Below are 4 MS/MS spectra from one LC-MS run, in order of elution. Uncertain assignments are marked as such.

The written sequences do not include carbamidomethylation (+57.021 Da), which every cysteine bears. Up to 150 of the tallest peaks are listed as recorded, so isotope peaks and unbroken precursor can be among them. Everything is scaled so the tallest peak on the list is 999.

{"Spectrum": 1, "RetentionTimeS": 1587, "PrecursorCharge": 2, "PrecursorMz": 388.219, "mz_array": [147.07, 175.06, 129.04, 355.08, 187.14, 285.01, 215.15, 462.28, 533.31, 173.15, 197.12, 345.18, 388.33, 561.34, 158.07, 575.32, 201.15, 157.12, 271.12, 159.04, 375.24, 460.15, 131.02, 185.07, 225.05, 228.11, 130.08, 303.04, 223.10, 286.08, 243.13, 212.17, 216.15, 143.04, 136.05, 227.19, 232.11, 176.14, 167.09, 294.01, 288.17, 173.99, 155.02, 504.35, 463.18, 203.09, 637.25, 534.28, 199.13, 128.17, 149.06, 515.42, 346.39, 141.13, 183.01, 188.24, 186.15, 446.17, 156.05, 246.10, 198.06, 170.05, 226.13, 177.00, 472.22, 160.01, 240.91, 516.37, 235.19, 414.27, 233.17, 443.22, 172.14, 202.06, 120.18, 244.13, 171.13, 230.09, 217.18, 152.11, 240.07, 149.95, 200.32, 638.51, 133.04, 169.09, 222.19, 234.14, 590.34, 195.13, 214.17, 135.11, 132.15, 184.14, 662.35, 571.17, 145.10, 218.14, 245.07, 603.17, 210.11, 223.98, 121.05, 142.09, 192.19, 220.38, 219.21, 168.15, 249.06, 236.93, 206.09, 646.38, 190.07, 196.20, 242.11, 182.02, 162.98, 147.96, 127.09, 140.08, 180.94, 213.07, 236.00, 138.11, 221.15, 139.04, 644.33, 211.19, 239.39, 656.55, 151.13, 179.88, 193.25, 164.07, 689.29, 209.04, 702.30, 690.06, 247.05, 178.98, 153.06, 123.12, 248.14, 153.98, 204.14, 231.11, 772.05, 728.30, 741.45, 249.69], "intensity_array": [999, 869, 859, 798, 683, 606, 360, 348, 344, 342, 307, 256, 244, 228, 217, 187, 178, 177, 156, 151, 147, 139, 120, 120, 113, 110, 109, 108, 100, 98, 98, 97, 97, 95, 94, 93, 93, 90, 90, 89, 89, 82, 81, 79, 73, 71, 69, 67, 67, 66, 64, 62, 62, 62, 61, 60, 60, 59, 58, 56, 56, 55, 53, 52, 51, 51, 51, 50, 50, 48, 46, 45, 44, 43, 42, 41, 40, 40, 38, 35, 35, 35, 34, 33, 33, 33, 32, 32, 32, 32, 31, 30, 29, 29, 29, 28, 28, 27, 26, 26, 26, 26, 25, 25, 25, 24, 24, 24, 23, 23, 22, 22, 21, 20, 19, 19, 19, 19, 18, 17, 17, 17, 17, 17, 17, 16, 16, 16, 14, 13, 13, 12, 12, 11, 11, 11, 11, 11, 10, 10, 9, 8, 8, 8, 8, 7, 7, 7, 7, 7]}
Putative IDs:
  ELASSLR, probability 35%
  KNSLADK, probability 15%
More than one sequence is compatible with the scan.
Interpreted peaks (top candidate): y(1) at 175.06, y(2) at 288.17, y(3) at 375.24, y(4) at 462.28, y(5) at 533.31, y(6) at 646.38, b(2) at 243.13, y(1)-H2O at 157.12, y(1)-NH3 at 158.07, y(2)-NH3 at 271.12, b(2)-H2O at 225.05, a(2) at 215.15, y(4) M+1 at 463.18, y(5) M+1 at 534.28

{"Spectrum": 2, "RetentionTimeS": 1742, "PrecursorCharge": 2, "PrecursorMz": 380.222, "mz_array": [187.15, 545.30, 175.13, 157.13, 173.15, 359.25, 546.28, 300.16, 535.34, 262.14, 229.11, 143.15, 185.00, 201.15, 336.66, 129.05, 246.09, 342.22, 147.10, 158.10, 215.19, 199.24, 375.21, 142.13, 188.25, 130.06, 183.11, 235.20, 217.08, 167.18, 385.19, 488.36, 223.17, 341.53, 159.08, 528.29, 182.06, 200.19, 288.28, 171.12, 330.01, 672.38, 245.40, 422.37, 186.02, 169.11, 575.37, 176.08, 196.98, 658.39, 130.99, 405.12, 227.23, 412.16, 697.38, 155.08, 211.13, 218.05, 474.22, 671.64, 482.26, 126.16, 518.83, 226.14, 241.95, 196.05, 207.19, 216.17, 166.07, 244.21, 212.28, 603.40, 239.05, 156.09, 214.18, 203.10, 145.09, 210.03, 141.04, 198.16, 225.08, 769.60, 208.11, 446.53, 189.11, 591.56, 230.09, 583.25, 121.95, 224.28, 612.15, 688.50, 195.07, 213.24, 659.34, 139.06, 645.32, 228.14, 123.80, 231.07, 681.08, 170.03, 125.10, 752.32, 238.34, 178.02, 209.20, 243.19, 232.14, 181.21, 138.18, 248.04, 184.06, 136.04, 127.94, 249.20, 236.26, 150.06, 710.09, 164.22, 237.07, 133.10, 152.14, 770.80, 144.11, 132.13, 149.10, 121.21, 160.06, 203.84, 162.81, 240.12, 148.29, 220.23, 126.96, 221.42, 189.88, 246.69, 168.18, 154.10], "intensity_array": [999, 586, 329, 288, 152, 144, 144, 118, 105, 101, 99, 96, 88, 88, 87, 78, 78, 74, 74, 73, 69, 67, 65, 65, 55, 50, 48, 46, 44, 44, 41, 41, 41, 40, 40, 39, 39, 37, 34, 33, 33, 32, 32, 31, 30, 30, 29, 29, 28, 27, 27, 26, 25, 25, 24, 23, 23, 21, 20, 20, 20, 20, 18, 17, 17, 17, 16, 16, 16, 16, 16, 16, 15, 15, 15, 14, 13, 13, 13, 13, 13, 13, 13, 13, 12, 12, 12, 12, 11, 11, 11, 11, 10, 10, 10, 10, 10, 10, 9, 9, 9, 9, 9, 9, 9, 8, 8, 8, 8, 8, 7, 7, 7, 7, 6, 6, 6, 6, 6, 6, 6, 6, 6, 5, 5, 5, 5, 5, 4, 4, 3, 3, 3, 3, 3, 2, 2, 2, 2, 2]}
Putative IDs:
  TLGELAR, probability 90%
Bond coverage: 6 of 6
Residues the ladder does not order: none
Interpreted peaks: y(1) at 175.13, y(2) at 246.09, y(3) at 359.25, y(4) at 488.36, y(5) at 545.30, y(6) at 658.39, b(2) at 215.19, y(1)-H2O at 157.13, y(2)-NH3 at 229.11, y(3)-NH3 at 342.22, y(5)-NH3 at 528.29, a(2) at 187.15, y(5) M+1 at 546.28, y(6) M+1 at 659.34

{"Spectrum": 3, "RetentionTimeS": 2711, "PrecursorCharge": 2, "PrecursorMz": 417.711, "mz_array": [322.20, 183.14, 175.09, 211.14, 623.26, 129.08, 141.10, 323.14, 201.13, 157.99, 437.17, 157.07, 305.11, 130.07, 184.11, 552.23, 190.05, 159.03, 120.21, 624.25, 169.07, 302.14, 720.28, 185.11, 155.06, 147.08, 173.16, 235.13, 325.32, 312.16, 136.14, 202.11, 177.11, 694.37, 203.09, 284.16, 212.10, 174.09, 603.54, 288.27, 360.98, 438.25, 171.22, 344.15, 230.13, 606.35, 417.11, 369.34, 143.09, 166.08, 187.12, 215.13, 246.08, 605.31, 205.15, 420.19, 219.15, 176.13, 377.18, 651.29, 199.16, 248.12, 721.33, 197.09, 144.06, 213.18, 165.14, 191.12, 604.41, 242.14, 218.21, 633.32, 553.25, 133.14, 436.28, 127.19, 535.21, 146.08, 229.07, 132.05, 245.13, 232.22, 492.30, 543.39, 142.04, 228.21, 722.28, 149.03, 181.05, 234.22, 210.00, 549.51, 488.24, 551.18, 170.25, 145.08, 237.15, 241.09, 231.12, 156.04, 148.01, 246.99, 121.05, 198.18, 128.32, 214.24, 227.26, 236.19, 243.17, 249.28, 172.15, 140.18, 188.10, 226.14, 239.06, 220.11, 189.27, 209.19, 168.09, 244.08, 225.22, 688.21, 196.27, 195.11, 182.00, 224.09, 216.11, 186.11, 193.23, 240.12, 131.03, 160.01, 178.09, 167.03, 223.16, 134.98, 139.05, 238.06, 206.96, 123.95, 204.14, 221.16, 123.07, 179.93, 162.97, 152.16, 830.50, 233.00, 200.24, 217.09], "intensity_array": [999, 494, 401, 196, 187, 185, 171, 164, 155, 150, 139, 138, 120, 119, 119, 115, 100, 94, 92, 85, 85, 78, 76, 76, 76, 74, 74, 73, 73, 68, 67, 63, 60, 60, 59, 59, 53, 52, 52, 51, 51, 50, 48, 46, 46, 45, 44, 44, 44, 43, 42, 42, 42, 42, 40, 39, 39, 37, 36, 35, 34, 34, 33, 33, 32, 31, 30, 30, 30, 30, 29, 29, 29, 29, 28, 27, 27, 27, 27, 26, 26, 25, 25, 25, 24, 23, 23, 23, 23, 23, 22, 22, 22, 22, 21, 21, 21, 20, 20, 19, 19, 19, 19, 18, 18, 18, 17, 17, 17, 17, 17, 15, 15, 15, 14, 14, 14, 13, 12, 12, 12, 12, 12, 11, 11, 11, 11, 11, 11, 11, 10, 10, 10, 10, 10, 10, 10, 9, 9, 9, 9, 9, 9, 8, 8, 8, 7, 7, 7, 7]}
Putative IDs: no reliable match

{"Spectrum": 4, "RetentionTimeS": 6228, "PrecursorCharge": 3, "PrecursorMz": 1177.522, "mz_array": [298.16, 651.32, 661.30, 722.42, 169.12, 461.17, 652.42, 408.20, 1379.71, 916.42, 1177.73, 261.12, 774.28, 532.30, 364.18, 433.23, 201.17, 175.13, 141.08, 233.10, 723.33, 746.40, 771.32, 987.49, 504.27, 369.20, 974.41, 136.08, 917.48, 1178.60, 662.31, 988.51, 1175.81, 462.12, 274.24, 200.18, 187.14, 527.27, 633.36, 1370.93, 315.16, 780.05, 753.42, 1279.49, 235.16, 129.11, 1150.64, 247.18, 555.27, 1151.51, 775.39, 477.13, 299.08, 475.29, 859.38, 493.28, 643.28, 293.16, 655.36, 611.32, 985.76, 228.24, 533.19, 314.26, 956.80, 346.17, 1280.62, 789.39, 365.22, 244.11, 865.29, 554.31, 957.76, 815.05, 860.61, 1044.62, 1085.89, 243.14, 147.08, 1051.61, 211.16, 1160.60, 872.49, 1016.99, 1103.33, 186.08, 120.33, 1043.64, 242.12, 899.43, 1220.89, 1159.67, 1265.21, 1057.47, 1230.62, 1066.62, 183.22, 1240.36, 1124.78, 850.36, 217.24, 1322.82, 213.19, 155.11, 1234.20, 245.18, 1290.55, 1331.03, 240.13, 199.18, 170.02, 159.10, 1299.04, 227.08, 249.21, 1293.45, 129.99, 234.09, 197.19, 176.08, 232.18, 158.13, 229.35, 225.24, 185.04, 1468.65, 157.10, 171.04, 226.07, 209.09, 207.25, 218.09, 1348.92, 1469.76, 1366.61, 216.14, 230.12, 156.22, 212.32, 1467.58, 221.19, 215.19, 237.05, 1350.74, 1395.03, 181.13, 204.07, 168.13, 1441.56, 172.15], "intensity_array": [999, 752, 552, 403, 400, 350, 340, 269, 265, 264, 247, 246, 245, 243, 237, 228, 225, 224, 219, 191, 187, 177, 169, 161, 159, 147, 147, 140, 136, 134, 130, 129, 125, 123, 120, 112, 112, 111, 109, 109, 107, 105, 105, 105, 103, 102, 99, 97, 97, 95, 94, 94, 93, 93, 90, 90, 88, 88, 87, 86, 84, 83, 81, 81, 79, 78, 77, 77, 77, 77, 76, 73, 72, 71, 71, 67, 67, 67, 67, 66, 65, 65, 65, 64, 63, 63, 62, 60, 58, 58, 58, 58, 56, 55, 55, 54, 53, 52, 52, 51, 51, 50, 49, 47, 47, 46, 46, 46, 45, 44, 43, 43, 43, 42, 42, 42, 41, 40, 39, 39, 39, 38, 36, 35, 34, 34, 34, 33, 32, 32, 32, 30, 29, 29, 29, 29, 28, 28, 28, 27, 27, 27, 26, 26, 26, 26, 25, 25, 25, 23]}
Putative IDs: unidentified

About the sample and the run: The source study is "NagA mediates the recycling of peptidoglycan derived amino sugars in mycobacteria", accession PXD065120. Sample: Mycolicibacterium smegmatis. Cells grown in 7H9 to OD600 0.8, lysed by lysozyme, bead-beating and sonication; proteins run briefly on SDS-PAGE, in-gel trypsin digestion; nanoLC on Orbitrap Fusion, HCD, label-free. Enzyme: trypsin. The experiment used Orbitrap Fusion as its mass spectrometer. Expect fragment mass errors of up to 0.5 m/z.